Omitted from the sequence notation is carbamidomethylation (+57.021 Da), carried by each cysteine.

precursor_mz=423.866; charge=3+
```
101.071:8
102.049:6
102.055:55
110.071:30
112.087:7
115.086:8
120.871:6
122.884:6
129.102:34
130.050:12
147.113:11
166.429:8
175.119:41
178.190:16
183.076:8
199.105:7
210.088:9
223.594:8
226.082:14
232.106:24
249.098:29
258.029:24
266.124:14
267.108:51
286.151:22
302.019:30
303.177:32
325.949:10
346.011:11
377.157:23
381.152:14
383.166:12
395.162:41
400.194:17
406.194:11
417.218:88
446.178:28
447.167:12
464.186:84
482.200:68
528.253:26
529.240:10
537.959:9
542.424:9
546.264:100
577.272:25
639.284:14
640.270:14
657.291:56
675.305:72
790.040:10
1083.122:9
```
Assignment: EHQSLEENQR
How sure: 0.99
Modified residues: none; Monoisotopic mass: 1268.5745 Da; Backbone bonds with an ion: 8 of 9; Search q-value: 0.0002; Precursor neutral mass: 1268.576 Da
Peak assignments:
```
101.071:8 (imm. Q)
102.049:6 (n/a)
102.055:55 (a_1)
110.071:30 (imm. H)
112.087:7 (imm. R-17)
115.086:8 (n/a)
120.871:6 (n/a)
122.884:6 (n/a)
129.102:34 (n/a)
130.050:12 (n/a)
147.113:11 (n/a)
166.429:8 (n/a)
175.119:41 (y_1)
178.190:16 (n/a)
183.076:8 (n/a)
199.105:7 (n/a)
210.088:9 (n/a)
223.594:8 (n/a)
226.082:14 (n/a)
232.106:24 (n/a)
249.098:29 (b_2-18)
258.029:24 (n/a)
266.124:14 (int. HQ)
267.108:51 (b_2)
286.151:22 (y_2-17)
302.019:30 (n/a)
303.177:32 (y_2)
325.949:10 (n/a)
346.011:11 (n/a)
377.157:23 (b_3-18)
381.152:14 (n/a)
383.166:12 (n/a)
395.162:41 (b_3)
400.194:17 (y_3-17)
406.194:11 (n/a)
417.218:88 (y_3)
446.178:28 (n/a)
447.167:12 (n/a)
464.186:84 (b_4-18)
482.200:68 (b_4)
528.253:26 (y_4-18)
529.240:10 (y_4-17)
537.959:9 (n/a)
542.424:9 (n/a)
546.264:100 (y_4)
577.272:25 (b_5-18)
639.284:14 (n/a)
640.270:14 (n/a)
657.291:56 (y_5-18)
675.305:72 (y_5)
790.040:10 (n/a)
1083.122:9 (n/a)
```

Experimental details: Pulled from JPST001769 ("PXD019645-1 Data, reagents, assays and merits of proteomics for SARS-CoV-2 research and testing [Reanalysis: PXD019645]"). Proteins were digested with trypsin. Recorded on Orbitrap Fusion Lumos.